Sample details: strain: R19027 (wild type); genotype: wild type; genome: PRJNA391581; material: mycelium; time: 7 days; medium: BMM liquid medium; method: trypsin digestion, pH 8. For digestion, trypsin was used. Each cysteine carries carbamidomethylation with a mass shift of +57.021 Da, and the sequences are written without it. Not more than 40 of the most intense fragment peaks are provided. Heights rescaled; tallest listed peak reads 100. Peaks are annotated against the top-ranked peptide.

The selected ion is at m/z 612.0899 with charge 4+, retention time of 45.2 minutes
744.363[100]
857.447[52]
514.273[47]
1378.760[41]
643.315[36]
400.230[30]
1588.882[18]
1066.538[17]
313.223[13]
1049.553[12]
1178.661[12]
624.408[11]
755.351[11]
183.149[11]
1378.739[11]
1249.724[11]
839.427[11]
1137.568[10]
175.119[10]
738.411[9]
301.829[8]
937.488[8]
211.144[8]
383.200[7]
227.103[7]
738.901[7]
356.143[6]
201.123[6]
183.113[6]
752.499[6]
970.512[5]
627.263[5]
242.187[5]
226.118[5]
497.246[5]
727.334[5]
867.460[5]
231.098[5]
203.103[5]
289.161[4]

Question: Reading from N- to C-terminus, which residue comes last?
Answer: R, arginine.

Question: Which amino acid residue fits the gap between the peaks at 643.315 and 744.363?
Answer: The separation is 101.048, consistent with threonine (T) at residue mass 101.048.

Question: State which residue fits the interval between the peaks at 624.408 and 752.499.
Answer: Observed difference: 128.091. Matching residue: lysine (K). Residue mass: 128.095.

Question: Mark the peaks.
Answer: y1 175.119, PL-CO internal 183.149, TE-CO internal 203.103, PL internal 211.144, PQ internal 226.118, PE internal 227.103, TE internal 231.098, b2 242.187, b3 313.223, PEE internal 356.143, y3-NH3 383.200, y3 400.230, y4-NH3 497.246, y4 514.273, b6 624.408, PEEAAE internal 627.263, y5 643.315, y6-NH3 727.334, b14²⁺ 738.411, y6 744.363, b7 752.499, y7-H2O 839.427, y7 857.447, b12 1249.724, b13 1378.760, b15 1588.882

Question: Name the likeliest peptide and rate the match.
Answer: KIAPTLKPEEAAEPLLTENPQR
Estimated probability: 99%